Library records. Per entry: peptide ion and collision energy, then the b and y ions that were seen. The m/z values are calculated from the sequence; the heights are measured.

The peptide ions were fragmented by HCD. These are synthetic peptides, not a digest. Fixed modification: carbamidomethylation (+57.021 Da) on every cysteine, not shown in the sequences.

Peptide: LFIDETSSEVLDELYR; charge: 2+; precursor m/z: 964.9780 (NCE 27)
175.119	178	y1
261.160	999	b2
374.244	171	b3
451.266	215	y3
489.271	308	b4
580.309	264	y4
695.336	384	y5
808.420	429	y6
907.488	337	y7
1036.531	265	y8
1123.563	422	y9
1210.595	720	y10
1311.643	570	y11
1440.685	205	y12
1555.712	481	y13

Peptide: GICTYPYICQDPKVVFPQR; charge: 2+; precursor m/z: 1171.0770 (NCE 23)
175.119	14	y1
400.230	144	y3
432.191	16	b4
547.299	141	y4
595.254	78	b5
646.367	78	y5
745.436	42	y6
855.371	28	b7
873.953	430	y14 2+
955.485	70	y15 2+
968.455	104	b8
970.583	999	y8
1006.009	58	y16 2+
1086.024	86	y17 2+
1213.669	23	y10
1371.571	453	b11
1373.699	98	y11
1486.783	16	y12
1746.900	113	y14

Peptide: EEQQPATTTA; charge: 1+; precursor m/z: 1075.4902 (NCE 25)
387.151	24	b3
515.210	110	b4
561.288	999	y6
612.262	25	b5
683.299	99	b6
689.346	87	y7
784.347	165	b7
817.405	40	y8
885.395	164	b8
986.443	77	b9

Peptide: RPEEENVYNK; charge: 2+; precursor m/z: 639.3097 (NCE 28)
147.113	439	y1
254.161	156	b2
261.156	968	y2
378.170	85	b6 2+
383.204	97	b3
424.219	460	y3
427.704	157	b7 2+
509.235	73	b8 2+
512.246	83	b4
523.287	57	y4
561.259	16	y9 2+
566.257	61	b9 2+
637.330	85	y5
641.289	139	b5
755.332	384	b6
766.373	37	y6
854.400	999	b7
895.416	55	y7
1017.464	969	b8
1024.458	49	y8
1121.511	89	y9
1131.506	388	b9

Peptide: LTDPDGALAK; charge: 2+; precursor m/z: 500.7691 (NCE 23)
147.113	31	y1
215.139	453	b2
218.150	17	y2
330.166	180	b3
331.234	15	y3
336.190	99	y7 2+
393.703	170	y8 2+
402.271	2	y4
427.219	7	b4
444.227	34	y9 2+
459.293	50	y5
542.246	6	b5
574.320	38	y6
670.304	7	b7
671.372	820	y7
783.388	11	b8
786.399	999	y8
854.425	11	b9
887.447	320	y9

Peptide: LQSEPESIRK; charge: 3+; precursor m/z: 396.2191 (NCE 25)
147.113	17	y1
208.653	4	y3 2+
242.150	163	b2
252.169	54	y4 2+
303.214	27	y2
316.690	4	y5 2+
329.182	14	b3
365.216	999	y6 2+
416.298	30	y3
429.738	17	y7 2+
458.225	38	b4
473.254	408	y8 2+
503.330	186	y4
520.772	16	b9 2+
537.283	190	y9 2+
555.277	7	b5
632.373	61	y5
684.320	4	b6
729.425	383	y6
858.468	23	y7
945.500	10	y8